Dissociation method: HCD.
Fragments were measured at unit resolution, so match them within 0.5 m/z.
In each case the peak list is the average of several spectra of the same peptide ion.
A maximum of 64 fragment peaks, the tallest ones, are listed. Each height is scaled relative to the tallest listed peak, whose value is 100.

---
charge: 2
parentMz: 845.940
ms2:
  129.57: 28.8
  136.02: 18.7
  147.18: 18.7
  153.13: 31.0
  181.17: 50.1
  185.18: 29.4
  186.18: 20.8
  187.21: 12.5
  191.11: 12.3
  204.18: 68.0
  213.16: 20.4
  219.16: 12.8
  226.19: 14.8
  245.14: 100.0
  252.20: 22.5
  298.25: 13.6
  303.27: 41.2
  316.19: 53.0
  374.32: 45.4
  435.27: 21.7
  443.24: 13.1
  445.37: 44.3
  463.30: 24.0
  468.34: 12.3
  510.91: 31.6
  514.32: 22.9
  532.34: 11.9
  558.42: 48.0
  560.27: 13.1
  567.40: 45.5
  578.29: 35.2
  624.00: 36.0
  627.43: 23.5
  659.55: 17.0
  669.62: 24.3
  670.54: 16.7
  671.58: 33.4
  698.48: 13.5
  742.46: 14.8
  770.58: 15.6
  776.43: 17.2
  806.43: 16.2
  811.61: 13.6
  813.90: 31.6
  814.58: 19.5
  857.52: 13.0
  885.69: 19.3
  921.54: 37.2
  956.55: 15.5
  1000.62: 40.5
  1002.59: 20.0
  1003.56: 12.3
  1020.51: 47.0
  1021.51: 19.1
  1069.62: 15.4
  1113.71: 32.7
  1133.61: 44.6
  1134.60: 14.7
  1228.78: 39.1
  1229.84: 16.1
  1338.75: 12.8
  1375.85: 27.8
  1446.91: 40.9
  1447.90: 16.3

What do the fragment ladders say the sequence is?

The neutral mass is 1689.865 Da for the 2+ precursor at m/z 845.940.

Here is the y series, read from the C-terminus and starting from water plus a proton (19.018):
y1 147.18: +128.16 = K/Q
y2 204.18: +57.00 = G
y3 303.27: +99.09 = V
y4 374.32: +71.05 = A
y5 445.37: +71.05 = A
y6 558.42: +113.05 = L/I
y7 671.58: +113.16 = L/I
y8 770.58: +99.00 = V
y9 885.69: +115.11 = D
y10 1000.62: +114.93 = D
y11 1113.71: +113.09 = L/I
y12 1228.78: +115.07 = D
y13 1375.85: +147.07 = F
y14 1446.91: +71.06 = A
How far from the last y ion to MH+? 243.96 = a gap (could be D + E, or F + P, or L/I + M, or M(+15.99) + P, in either order)

Series: b; read from: N-terminus; start: a proton (1.007):
b2 245.14: +244.13 = a gap (could be D + E, or F + P, or L/I + M, or M(+15.99) + P, in either order)
b3 316.19: +71.05 = A
b4 463.30: +147.11 = F
b5 578.29: +114.99 = D
b7 806.43: +228.14 = a gap (could be D + L/I, or E + V, or M + P, or N + N, in either order)
b8 921.54: +115.11 = D
b9 1020.51: +98.97 = V
b10 1133.61: +113.10 = L/I

The steps fix {244.13}AFDLDDVLLAAVG(K/Q), where a mass stands for residues that they leave open. L stands for leucine or isoleucine, which have the same mass.

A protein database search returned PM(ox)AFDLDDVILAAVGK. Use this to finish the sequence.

- PM(ox): calculated 244.088, observed 244.13
Its calculated mass is 1689.865 Da, and the precursor gives 1689.865.

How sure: 0.99
Ion assignments: {"y1": 147.18, "y2": 204.18, "y3": 303.27, "y4": 374.32, "y5": 445.37, "y6": 558.42, "y7": 671.58, "y8": 770.58, "y9": 885.69, "y10": 1000.62, "y11": 1113.71, "y12": 1228.78, "y13": 1375.85, "y14": 1446.91, "b2": 245.14, "b3": 316.19, "b4": 463.30, "b5": 578.29, "b7": 806.43, "b8": 921.54, "b9": 1020.51, "b10": 1133.61, "b3-H2O": 298.25, "b5-H2O": 560.27, "b9-H2O": 1002.59, "a4": 435.27, "b9-H2O 13C": 1003.56, "b9 13C": 1021.51, "b10 13C": 1134.60, "y12 13C": 1229.84, "y14 13C": 1447.90}